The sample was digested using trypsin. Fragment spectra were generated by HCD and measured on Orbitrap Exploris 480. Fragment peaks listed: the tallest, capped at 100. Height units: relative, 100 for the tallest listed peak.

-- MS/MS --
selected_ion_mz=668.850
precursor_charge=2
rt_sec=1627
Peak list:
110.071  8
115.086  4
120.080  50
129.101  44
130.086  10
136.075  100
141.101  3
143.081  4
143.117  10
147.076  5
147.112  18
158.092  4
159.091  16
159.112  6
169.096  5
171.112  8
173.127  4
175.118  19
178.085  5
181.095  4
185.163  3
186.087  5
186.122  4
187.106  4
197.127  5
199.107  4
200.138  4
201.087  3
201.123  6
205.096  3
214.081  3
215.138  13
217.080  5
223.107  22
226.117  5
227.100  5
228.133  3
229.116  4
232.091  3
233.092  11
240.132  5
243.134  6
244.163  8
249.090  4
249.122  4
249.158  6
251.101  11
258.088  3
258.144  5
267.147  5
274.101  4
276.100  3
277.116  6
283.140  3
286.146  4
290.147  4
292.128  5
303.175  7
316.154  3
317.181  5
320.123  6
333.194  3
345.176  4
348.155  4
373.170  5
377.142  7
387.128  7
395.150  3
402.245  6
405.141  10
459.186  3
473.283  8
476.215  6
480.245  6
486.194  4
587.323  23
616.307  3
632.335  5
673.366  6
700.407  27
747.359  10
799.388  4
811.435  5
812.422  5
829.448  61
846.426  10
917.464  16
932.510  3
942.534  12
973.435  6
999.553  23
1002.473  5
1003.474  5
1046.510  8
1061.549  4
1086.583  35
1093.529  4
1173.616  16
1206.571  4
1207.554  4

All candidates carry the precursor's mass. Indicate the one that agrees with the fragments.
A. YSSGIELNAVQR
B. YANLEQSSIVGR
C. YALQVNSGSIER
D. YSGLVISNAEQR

Option A.

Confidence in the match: very strong
Assignments: 175.118 -> y1 | 303.175 -> y2 | 402.245 -> y3 | 473.283 -> y4 | 587.323 -> y5 | 700.407 -> y6 | 829.448 -> y7 | 942.534 -> y8 | 999.553 -> y9 | 1086.583 -> y10 | 1173.616 -> y11 | 251.101 -> b2 | 395.150 -> b4 | 158.092 -> y1-NH3 | 286.146 -> y2-NH3 | 811.435 -> y7-H2O | 812.422 -> y7-NH3 | 233.092 -> b2-H2O | 320.123 -> b3-H2O | 377.142 -> b4-H2O | 223.107 -> a2 | 143.117 -> GI-CO internal | 171.112 -> GI internal | 186.087 -> NA internal | 200.138 -> LN-CO internal | 214.081 -> SSG-H2O internal | 215.138 -> IE-CO internal | 228.133 -> LN internal | 232.091 -> SSG internal | 240.132 -> SGI-H2O internal | 243.134 -> IE internal | 258.144 -> SGI internal | 345.176 -> SSGI internal | 136.075 -> imm. Y